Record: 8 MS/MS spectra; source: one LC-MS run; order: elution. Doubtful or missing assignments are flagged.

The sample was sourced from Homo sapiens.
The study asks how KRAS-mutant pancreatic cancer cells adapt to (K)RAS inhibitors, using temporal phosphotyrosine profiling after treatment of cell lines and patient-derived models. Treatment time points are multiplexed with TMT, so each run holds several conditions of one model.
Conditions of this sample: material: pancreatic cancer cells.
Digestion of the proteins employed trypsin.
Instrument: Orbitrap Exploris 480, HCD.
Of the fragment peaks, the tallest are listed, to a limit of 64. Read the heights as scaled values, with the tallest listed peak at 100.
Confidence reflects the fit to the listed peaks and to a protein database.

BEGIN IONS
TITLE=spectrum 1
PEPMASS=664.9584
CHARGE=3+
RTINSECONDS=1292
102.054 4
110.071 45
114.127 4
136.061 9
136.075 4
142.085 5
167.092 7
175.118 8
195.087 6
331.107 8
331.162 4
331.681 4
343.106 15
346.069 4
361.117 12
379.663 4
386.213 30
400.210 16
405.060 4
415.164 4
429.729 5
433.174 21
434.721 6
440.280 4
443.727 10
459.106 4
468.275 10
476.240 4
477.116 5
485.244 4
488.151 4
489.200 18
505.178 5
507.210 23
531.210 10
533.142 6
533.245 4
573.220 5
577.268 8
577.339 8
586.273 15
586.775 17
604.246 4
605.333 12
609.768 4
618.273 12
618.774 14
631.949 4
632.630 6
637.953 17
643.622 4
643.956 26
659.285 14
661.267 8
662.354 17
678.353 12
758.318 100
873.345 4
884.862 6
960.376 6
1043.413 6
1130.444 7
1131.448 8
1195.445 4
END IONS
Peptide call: [TMTpro]-YHGHSM[Oxidation]SDPGVSY[Phospho]R [secure]
Interpreted peaks:
immonium H 110.071
immonium Y 136.075
int. HG-CO 167.092
y1 175.118
int. HG 195.087
b3 2+ 331.681
y6 2+ 379.663
b4 2+ 400.210
b5-H2O 2+ 434.721
a1 440.280
b5 2+ 443.727
b1 468.275
y3-NH3 488.151
y3 505.178
a2 577.339
y4 604.246
b2 605.333
b8 2+ 618.273
b8 2+ 13C 618.774
precursor-CH4SO 3+ 643.622
precursor-NH3 3+ 659.285
y5 661.267
b3 662.354
y6 758.318
y7 873.345
y8 960.376
y9-CH4SO 1043.413
y10-CH4SO 1130.444
y10-CH4SO 13C 1131.448

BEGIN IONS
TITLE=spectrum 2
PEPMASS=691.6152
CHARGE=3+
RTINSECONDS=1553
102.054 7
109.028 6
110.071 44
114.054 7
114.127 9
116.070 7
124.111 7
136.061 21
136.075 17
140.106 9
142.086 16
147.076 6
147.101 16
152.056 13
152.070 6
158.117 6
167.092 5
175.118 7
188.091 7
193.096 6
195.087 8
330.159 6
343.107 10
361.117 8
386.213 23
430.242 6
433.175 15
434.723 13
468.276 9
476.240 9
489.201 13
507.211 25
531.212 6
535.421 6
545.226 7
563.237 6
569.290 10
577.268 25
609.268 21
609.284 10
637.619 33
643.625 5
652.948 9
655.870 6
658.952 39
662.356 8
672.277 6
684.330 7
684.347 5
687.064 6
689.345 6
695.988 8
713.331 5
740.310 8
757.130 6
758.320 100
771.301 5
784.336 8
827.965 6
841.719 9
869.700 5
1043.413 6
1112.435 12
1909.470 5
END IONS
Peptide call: [TMTpro]-YHGHS[Phospho]M[Oxidation]SDPGVSY[Phospho]R [probable]
Interpreted peaks:
immonium H 110.071
immonium Y 136.075
y1 175.118
b5-H3PO4 2+ 434.723
b1 468.276
b8-H3PO4 2+ 609.268
precursor-H3PO4 3+ 658.952
b3 662.356
y6-H2O 740.310
y6 758.320
y9-CH4SO 1043.413

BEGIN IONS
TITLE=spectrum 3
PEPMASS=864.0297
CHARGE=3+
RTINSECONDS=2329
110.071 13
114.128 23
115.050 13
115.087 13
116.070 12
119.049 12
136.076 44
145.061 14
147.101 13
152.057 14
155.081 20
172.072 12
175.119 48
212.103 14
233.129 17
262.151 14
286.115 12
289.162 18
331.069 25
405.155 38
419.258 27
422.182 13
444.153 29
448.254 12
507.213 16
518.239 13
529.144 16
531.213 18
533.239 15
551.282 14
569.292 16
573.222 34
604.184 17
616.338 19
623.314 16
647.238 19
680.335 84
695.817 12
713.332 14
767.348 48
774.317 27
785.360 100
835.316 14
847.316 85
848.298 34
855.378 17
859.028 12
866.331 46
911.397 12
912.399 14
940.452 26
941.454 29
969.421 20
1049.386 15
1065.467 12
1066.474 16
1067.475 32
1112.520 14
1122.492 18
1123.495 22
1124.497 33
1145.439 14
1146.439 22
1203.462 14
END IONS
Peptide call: [TMTpro]-NM[Oxidation]GGPYGGGNY[Phospho]GPGGSGGSGGYGGR [favoured]; else [TMTpro]-NM[Oxidation]GGPY[Phospho]GGGNYGPGGSGGSGGYGGR [outside chance]
Interpreted peaks, taking the likeliest candidate:
immonium Y 136.076
int. GGG 172.072
y1 175.119
int. GGP 212.103
int. GGGN 286.115
y3 289.162
b1 419.258
y13 2+ 533.239
b4-CH4SO 616.338
b3 623.314
b4 680.335
y9 767.348
y11 911.397
y11 13C 912.399
b6 940.452
b6 13C 941.454
y13 1065.467
y14 1122.492
y14 13C 1123.495

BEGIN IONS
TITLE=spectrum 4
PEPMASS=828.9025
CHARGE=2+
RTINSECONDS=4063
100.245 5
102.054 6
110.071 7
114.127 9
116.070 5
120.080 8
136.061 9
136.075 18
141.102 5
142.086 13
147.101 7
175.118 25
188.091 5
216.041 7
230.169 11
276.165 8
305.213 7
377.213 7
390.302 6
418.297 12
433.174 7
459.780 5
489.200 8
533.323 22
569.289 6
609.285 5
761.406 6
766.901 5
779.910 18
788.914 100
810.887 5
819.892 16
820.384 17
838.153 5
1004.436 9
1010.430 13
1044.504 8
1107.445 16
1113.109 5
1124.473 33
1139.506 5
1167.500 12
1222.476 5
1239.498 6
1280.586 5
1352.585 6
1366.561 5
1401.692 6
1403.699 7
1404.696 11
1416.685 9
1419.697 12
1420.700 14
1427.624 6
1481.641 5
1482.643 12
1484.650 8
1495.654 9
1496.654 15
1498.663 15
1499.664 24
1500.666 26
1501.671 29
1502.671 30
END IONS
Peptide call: [TMTpro]-LDNGGY[Phospho]YITTR [probable]; else [TMTpro]-LDNGGYY[Phospho]ITTR [outside chance]
Interpreted peaks, taking the likeliest candidate:
immonium Y 136.075
y1 175.118
immonium Y(ph) 216.041
y2 276.165
cleaved tag 305.213
y3 377.213
a1 390.302
b1 418.297
b2 533.323
b5 761.406
precursor-H3PO4 2+ 779.910
precursor-H2O 2+ 819.892
precursor-NH3 2+ 820.384
b6 1004.436
y8 1010.430
y9-NH3 1107.445
y9 1124.473
a7 1139.506
b7 1167.500
y10-NH3 1222.476
y10 1239.498
b8 1280.586

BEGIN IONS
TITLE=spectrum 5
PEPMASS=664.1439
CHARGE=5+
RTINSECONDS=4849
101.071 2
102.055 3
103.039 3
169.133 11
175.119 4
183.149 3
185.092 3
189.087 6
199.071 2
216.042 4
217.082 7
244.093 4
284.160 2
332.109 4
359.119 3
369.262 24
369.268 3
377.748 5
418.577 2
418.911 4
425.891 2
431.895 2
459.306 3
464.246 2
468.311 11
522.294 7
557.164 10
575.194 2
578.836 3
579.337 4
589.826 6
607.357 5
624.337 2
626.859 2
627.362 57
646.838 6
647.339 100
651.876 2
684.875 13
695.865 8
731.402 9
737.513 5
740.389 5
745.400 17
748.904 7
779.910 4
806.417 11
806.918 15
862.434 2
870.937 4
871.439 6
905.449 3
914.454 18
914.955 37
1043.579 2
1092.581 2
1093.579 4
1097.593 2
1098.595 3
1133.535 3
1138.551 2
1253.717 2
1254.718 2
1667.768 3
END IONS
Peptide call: [TMTpro]-K[TMTpro]PTY[Phospho]DPVSEDQDPLSSDFK[TMTpro]R [secure]
Interpreted peaks:
immonium Q 101.071
immonium E 102.055
y1 175.119
int. SE-CO 189.087
int. SE-H2O 199.071
immonium Y(ph) 216.042
int. SE 217.082
int. DQ 244.093
int. PVS 284.160
int. SED 332.109
int. DQD 359.119
b1 2+ 369.262
y3 2+ 377.748
y8 3+ 418.577
b3-H2O 2+ 459.306
b3 2+ 468.311
y6 2+ 522.294
int. PTY[Phospho]D 557.164
y7 2+ 578.836
y7 2+ 13C 579.337
b4 2+ 589.826
y8 2+ 627.362
b5 2+ 647.339
y9 2+ 684.875
b6 2+ 695.865
b1 737.513
y10-NH3 2+ 740.389
b7 2+ 745.400
y10 2+ 748.904
b8-H2O 2+ 779.910
y11 2+ 806.417
y11 2+ 13C 806.918
y12-NH3 2+ 862.434
y12 2+ 870.937
y12 2+ 13C 871.439
y13-H2O 2+ 905.449
y13 2+ 914.454
y13 2+ 13C 914.955
y6 1043.579
y8 1253.717
y8 13C 1254.718

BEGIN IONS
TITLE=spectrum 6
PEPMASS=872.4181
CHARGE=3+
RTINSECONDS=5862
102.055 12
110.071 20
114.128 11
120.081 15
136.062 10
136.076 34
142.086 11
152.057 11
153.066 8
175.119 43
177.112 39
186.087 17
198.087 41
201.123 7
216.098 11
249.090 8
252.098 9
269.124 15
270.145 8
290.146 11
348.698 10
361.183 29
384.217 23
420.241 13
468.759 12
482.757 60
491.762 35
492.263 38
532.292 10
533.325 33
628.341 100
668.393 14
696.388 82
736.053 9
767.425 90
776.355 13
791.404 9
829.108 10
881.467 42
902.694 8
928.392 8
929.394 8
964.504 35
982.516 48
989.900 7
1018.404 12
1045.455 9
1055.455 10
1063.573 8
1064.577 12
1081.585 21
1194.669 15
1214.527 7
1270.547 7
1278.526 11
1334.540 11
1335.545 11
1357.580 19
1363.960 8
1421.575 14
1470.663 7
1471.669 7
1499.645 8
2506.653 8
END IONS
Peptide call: [TMTpro]-DLYANTVLSGGTTM[Oxidation]Y[Phospho]PGIADR [probable]
Interpreted peaks:
immonium Y 136.076
y1 175.119
int. AN 186.087
int. NT-H2O 198.087
int. TV 201.123
int. NT 216.098
int. TM[Oxidation] 249.090
y2 290.146
y3 361.183
b1 420.241
b2 533.325
y6 628.341
a3 668.393
b3 696.388
b4 767.425
b5 881.467
b6-H2O 964.504
b6 982.516
y8 1018.404
y9-CH4SO 1055.455
b7-H2O 1063.573
b7 1081.585
b8 1194.669
y12-CH4SO 1270.547
y12 1334.540
y12 13C 1335.545
y13-CH4SO 1357.580
y13 1421.575
y14-CH4SO 1470.663
y14-CH4SO 13C 1471.669

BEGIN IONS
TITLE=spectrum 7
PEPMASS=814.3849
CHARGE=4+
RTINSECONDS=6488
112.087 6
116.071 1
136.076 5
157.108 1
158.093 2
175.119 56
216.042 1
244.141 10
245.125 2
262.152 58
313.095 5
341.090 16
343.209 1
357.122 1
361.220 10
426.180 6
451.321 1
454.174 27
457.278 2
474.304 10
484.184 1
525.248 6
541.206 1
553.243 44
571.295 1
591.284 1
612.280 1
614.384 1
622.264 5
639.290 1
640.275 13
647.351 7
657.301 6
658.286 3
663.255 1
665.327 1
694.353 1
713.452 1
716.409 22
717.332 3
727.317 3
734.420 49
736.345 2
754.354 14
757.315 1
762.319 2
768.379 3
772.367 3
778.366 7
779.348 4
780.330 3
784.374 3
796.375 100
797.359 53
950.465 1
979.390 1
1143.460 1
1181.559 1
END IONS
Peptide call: no confident match

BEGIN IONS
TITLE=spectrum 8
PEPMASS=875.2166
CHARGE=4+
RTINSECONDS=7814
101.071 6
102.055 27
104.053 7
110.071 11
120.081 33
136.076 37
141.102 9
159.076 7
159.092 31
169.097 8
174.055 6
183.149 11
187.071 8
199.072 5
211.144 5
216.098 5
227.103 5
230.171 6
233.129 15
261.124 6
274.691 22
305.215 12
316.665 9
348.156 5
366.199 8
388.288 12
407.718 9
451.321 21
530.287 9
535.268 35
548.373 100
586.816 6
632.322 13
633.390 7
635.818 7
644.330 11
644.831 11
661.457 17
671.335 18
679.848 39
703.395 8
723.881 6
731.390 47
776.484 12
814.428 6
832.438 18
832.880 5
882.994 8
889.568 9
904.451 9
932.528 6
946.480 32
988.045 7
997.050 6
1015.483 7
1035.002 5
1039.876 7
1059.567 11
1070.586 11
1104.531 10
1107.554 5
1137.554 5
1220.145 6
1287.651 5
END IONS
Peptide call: [TMTpro]-DDPVTNLNNAFEVAEK[TMTpro]Y[Phospho]LDIPK[TMTpro] [secure]
Interpreted peaks:
immonium E 102.055
immonium F 120.081
immonium Y 136.076
int. IP-CO 183.149
int. IP 211.144
int. TN 216.098
y2 2+ 274.691
cleaved tag 305.215
int. AFE 348.156
y1 451.321
b2 535.268
y2 548.373
b3 632.322
int. AEK[TMTpro] 633.390
y3 661.457
a4 703.395
b4 731.390
y4 776.484
b5-H2O 814.428
b5 832.438
y9 2+ 882.994
y5 889.568
int. K[TMTpro]Y[Phospho]LD 904.451
y10 2+ 932.528
b6 946.480
y11-H2O 2+ 988.045
y11 2+ 997.050
b7 1059.567
y12 2+ 1070.586
y15 2+ 1220.145
b9 1287.651